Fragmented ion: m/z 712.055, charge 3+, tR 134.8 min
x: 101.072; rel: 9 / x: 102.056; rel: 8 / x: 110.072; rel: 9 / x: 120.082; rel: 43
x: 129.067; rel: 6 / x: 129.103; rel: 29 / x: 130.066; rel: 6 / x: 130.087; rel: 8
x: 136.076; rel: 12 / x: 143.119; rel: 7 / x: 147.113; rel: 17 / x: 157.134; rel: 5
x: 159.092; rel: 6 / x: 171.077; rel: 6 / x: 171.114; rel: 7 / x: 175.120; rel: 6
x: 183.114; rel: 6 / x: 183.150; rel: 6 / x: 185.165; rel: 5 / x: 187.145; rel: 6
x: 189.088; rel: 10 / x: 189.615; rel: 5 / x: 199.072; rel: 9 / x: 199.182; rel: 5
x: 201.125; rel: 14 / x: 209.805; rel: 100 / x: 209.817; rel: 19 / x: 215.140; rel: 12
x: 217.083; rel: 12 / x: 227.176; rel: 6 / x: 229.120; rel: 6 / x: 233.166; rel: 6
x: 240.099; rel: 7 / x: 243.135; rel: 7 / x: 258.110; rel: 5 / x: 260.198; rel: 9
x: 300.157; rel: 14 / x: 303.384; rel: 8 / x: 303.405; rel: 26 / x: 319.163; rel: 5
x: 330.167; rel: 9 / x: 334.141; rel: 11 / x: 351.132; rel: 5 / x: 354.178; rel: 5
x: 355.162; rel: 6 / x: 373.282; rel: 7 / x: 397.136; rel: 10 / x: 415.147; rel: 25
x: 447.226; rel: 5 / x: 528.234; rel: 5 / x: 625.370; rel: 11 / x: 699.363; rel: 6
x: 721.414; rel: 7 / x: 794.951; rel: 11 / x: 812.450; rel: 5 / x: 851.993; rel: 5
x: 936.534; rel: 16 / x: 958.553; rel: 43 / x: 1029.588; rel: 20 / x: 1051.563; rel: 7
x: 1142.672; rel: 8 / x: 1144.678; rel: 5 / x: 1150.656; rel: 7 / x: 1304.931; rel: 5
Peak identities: 147.113 (y1) | 260.198 (y2) | 373.282 (y3) | 187.145 (y3 2+) | 625.370 (y5) | 958.553 (y8) | 1029.588 (y9) | 1142.672 (y10) | 721.414 (y13 2+) | 794.951 (y14 2+) | 217.083 (b2) | 129.103 (y1-H2O) | 130.087 (y1-NH3) | 199.072 (b2-H2O) | 415.147 (b4-H2O) | 528.234 (b5-H2O) | 102.056 (a1) | 189.088 (a2) | 300.157 (int(GEL)) | 330.167 (int(TDL)) | 334.141 (int(FGE)) | 447.226 (int(LFGE)) | 699.363 (int(PHVHDI)) | 110.072 (imm H) | 120.082 (imm F)
Sequence: ESTDLFGELLAPHVHDIIK
Assignment confidence: high
Modified residues: none | Intensity explained: 47% | Precursor neutral mass: 2133.143 Da | Order taken from the database: E1-S2, T3-L5, G7-L9, P12-V14, H15-D16

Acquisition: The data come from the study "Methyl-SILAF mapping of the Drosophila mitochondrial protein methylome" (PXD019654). Organism of origin: Drosophila melanogaster. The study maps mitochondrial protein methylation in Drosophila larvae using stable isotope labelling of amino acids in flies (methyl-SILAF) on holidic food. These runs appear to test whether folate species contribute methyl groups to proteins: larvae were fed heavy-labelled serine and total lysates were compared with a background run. Peptides were generated by digestion with trypsin. MS2 fragmentation method: HCD.